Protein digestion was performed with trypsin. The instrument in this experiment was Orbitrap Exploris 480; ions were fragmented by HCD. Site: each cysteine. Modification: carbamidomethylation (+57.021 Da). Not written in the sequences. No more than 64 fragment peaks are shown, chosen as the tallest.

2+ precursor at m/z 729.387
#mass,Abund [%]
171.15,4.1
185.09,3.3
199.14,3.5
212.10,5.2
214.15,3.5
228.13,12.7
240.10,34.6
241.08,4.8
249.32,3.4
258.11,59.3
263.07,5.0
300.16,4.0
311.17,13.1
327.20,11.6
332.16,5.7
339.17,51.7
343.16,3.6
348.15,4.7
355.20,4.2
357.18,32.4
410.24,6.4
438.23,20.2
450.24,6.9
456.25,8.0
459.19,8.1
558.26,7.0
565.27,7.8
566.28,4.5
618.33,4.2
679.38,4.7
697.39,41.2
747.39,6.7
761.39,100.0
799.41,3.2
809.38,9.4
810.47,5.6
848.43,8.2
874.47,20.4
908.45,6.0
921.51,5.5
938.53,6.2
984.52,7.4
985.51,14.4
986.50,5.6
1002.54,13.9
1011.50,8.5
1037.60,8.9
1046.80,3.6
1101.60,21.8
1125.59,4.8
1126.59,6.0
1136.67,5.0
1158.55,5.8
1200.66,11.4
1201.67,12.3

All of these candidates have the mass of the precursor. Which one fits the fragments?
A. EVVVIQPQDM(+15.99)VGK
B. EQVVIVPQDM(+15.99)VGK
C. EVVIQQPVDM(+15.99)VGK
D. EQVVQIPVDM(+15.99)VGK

Candidate D, EQVVQIPVDM(+15.99)VGK. Matched fragment ions of the b and y series: 2 for A, 8 for B, 4 for C and 11 for D.

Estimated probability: 99%
Peak annotations:
- 171.15: internal VV-CO
- 199.14: internal VV
- 228.13: internal QV
- 240.10: b2-H2O
- 241.08: b2-NH3
- 258.11: b2
- 263.07: internal DM(+15.99)
- 327.20: internal QVV
- 339.17: b3-H2O
- 357.18: b3
- 438.23: b4-H2O
- 450.24: y4
- 456.25: b4
- 459.19: internal PVDM(+15.99)
- 558.26: internal PVDM(+15.99)V
- 565.27: y5
- 679.38: b6-H2O
- 697.39: b6
- 761.39: y7
- 810.47: y8-CH4SO
- 874.47: y8
- 938.53: y9-CH4SO
- 984.52: y9-H2O
- 985.51: y9-NH3
- 1002.54: y9
- 1037.60: y10-CH4SO
- 1101.60: y10
- 1136.67: y11-CH4SO
- 1200.66: y11
- 1201.67: y11 iso1